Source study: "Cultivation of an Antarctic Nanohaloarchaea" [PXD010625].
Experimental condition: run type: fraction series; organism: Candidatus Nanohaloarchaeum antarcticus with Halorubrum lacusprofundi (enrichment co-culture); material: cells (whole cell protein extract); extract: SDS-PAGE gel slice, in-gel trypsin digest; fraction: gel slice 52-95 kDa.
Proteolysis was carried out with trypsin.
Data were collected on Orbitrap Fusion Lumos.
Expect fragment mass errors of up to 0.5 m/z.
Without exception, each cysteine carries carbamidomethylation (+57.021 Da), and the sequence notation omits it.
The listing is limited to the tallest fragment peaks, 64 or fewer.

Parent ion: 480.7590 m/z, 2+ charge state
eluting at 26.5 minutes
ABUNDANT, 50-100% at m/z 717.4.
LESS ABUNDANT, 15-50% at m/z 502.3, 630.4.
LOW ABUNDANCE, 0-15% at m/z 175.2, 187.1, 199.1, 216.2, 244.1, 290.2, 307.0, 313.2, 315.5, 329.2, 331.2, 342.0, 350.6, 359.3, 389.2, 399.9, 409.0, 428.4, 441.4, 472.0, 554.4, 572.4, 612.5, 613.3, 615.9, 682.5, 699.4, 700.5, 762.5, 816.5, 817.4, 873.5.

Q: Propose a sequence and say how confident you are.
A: SGVSQLVDR (99%)

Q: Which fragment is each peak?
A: y1+ (175.2) | a3+ (216.2) | b3+ (244.1) | y2+ (290.2) | b4-H2O+ (313.2) | b4+ (331.2) | y6++ (359.3) | y3+ (389.2) | precursor-H2O++ (472.0) | y4+ (502.3) | y5-NH3+ (613.3) | y5+ (630.4) | y6-H2O+ (699.4) | y6-NH3+ (700.5) | y6+ (717.4) | y7+ (816.5) | y7+ M+1 (817.4) | y8+ (873.5)

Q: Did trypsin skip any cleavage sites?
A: Count: 0.

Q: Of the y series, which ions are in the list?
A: y1, y2, y3, y4, y5, y6, y7 and y8.

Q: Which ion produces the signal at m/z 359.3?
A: The ion at m/z 359.3 is y6++, corresponding to the last 6 residues (SQLVDR), charge 2+.